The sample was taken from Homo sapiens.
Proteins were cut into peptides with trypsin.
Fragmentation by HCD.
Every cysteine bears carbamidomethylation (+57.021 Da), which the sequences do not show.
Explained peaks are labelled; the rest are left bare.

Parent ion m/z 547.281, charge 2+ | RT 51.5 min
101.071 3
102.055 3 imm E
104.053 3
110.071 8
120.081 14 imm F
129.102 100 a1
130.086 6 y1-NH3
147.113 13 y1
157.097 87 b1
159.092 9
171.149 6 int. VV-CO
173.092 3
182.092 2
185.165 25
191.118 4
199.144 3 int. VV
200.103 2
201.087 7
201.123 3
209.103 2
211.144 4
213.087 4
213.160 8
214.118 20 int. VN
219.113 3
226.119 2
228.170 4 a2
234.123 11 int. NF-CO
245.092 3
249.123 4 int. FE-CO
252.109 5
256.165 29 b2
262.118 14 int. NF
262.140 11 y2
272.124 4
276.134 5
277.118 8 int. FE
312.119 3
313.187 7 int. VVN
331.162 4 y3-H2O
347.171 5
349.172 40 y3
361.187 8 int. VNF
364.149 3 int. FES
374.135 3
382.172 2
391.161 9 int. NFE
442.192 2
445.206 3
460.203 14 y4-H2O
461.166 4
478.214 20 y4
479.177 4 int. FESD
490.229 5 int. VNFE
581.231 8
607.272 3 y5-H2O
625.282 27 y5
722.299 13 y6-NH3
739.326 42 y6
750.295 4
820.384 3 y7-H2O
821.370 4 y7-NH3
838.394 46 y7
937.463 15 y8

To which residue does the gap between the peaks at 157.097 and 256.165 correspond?
Gap of 99.068 observed, consistent with residue mass 99.068 for valine (V).

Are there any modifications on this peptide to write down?
Yes, it is modified: carbamylation on the N-terminus.

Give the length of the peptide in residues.
9 residues in total.

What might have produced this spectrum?
(carb)-LVVNFESDK, probability 99%